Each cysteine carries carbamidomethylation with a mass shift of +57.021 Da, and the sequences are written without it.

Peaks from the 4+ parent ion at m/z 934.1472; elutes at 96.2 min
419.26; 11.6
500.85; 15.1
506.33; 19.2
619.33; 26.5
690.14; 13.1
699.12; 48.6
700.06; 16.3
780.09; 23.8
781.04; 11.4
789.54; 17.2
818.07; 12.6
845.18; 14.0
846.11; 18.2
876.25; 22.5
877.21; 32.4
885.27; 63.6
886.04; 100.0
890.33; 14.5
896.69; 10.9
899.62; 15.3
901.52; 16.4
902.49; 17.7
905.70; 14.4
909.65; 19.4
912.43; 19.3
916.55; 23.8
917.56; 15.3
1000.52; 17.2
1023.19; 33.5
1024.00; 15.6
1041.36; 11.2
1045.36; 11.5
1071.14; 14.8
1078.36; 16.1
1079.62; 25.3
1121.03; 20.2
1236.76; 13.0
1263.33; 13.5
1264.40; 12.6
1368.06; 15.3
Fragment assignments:
| m/z | ion |
|---|---|
| 419.26 | y3 |
| 506.33 | y4 |
| 619.33 | y5 |
| 1000.52 | y9 |
| 500.85 | y9++ |
| 699.12 | y13++ |
| 789.54 | y14++ |
| 818.07 | y15++ |
| 899.62 | y16++ |
| 1023.19 | y18++ |
| 1079.62 | y19++ |
| 1236.76 | y23++ |
| 877.21 | b7 |
| 916.55 | b17-H2O++ |
| 1041.36 | b19-H2O++ |
| 909.65 | precursor-H3PO4++++ |
Candidate sequences:
1) AEEEECENDGVGGSLLCSYGT[Phospho]PPDSPGNLLSFPR, very low, 30%
2) AEEEECENDGVGGSLLCSYGTPPDS[Phospho]PGNLLSFPR, very low, 20%
3) AEEEECENDGVGGS[Phospho]LLCSYGTPPDSPGNLLSFPR, very low, 15%
4) AEEEECENDGVGGSLLCSY[Phospho]GTPPDSPGNLLSFPR, very low, 10%
5) something unlisted, very low, 25%
Same sequence; the site is what is uncertain.

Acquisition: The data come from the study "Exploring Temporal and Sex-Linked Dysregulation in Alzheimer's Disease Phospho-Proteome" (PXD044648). The sample derives from Mus musculus. The proteins underwent trypsin digestion. Note that the data were acquired on LTQ Orbitrap Elite with CID fragmentation. The fragment scans are low resolution (about ±0.5 m/z).